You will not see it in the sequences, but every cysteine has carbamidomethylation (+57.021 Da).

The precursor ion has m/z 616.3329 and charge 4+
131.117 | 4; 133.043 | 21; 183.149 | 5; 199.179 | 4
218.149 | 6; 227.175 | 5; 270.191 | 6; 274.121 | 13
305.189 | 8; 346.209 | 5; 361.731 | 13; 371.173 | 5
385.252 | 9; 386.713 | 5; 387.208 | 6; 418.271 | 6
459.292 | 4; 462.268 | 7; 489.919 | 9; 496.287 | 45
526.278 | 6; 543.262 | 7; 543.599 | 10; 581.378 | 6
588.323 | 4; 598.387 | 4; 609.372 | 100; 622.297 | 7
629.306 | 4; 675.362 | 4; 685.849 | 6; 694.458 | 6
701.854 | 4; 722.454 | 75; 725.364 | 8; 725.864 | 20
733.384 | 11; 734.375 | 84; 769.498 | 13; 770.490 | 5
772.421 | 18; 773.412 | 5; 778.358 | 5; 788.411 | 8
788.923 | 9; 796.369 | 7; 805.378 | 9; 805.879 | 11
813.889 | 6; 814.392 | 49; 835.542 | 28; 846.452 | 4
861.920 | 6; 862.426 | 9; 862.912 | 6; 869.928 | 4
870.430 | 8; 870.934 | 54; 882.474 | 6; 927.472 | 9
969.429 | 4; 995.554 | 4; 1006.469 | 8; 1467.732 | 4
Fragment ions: no assignments
Best candidate: not identified
Observed mass: 2461.302 Da

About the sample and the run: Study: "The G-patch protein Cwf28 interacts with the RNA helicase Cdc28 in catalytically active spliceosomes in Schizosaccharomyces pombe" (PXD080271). Source organism: Schizosaccharomyces pombe. Experimental condition: strain: h- cwf28-TAP::KanMX4; genotype: Cwf28 C-terminally TAP-tagged; material: tandem affinity purification eluate from cells; treatment: bait: Cwf28-TAP; medium: YE + 5S, 32 °C; extract: tandem affinity purification, tryptic digest. enzyme=trypsin. Instrument = LTQ Orbitrap Elite; fragmentation = HCD.